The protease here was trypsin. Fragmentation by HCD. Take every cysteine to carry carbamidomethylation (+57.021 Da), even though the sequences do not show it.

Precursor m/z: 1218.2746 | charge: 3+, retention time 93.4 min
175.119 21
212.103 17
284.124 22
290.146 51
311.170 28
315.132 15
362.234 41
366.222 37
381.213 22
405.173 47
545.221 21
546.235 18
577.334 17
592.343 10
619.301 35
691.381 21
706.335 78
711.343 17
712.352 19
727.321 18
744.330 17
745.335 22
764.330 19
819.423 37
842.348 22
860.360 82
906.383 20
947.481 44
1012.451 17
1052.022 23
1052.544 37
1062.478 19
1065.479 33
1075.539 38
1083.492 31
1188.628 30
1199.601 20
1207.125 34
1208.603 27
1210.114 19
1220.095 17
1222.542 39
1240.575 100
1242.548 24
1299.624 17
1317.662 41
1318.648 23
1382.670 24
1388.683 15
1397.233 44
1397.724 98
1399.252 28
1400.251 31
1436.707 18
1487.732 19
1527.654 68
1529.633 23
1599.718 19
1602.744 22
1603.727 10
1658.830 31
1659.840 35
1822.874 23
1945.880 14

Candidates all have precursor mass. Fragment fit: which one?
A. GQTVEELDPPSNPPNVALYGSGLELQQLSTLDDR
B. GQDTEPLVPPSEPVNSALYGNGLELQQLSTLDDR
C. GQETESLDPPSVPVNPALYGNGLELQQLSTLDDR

C = GQETESLDPPSVPVNPALYGNGLELQQLSTLDDR.

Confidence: 99%
Labelled peaks: 175.12 y1, 212.10 int. NP, 290.15 y2, 311.17 int. PVN, 315.13 b3, 381.21 int. PPSV, 405.17 y3, 545.22 b5, 577.33 int. PPSVPV, 592.34 int. PVNPAL, 619.30 y5, 706.34 y6, 727.32 b7-H2O, 745.34 b7, 819.42 y7, 842.35 b8-H2O, 860.36 b8, 947.48 y8, 1052.02 y19^2, 1075.54 y9, 1188.63 y10, 1207.13 y22^2, 1222.54 b12-H2O, 1240.58 b12, 1317.66 y11, 1397.23 y26^2, 1397.72 y26^2+i, 1436.71 b14, 1658.83 y15, 1659.84 y15+i